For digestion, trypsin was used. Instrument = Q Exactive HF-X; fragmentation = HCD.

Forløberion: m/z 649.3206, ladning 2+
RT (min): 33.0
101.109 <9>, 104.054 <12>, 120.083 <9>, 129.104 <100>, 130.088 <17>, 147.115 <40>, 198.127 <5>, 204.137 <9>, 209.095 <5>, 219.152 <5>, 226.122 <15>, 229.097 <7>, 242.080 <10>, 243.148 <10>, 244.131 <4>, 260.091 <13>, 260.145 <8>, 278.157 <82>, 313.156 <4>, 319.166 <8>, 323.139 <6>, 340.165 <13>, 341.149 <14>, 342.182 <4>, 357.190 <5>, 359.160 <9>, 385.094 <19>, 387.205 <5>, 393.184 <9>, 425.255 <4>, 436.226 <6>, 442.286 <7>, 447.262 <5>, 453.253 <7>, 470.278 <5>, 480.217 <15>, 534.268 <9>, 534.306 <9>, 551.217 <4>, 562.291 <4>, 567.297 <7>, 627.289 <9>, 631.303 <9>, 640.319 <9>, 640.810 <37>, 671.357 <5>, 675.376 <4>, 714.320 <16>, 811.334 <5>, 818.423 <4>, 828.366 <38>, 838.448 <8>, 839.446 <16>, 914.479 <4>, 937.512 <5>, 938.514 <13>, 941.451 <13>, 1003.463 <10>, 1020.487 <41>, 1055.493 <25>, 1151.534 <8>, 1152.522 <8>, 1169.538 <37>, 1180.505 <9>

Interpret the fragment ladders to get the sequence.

A neutral mass of 1296.627 Da follows from the precursor at m/z 649.3206 with charge 2+.

For the y series, read from the C-terminus and start from water plus a proton (19.018):
y1 147.115: +128.097 = K
y2 278.157: +131.042 = M
y3 393.184: +115.027 = D
y4 480.217: +87.033 = S
y5 627.289: +147.072 = F
y6 714.320: +87.031 = S
y7 828.366: +114.046 = N
y8 941.451: +113.085 = L/I
y9 1055.493: +114.042 = N
y10 1169.538: +114.045 = N
From the end of the y ladder to the whole peptide (MH+): 128.10 = K

The b series goes from the N-terminus, and its starting value is a proton (1.007):
b2 243.148: +242.141 = perhaps E + L/I, or K + N (order unknown)
b3 357.190: +114.042 = N
b4 470.278: +113.088 = L/I
b6 671.357: +201.079 = perhaps N + S (order unknown)
b7 818.423: +147.066 = F
b9 1020.487: +202.064 = perhaps A + M, or C + V, or D + S (order unknown)
b10 1151.534: +131.047 = M
Delta (MH+ - H2O - last b): 128.09 = K

The matched sequence, KNNINSFSDMK, has a theoretical mass of 1296.613 Da. Telling L from I takes more than these masses.

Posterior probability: 0.99
Peak labels: y1 at 147.115; y2 at 278.157; y3 at 393.184; y4 at 480.217; y5 at 627.289; y6 at 714.320; y7 at 828.366; y8 at 941.451; y9 at 1055.493; y10 at 1169.538; b2 at 243.148; b3 at 357.190; b4 at 470.278; b6 at 671.357; b7 at 818.423; b9 at 1020.487; b10 at 1151.534; y1-H2O at 129.104; y1-NH3 at 130.088; y2-H2O at 260.145; y7-NH3 at 811.334; y10-NH3 at 1152.522; b2-NH3 at 226.122; b3-NH3 at 340.165; b4-NH3 at 453.253; b5-NH3 at 567.297; b9-NH3 at 1003.463; a1 at 101.109; a4 at 442.286; p-H2O(2+) at 640.319; p-NH3(2+) at 640.810; internal NN at 229.097; internal NNI at 342.182; immonium M at 104.054; immonium F at 120.083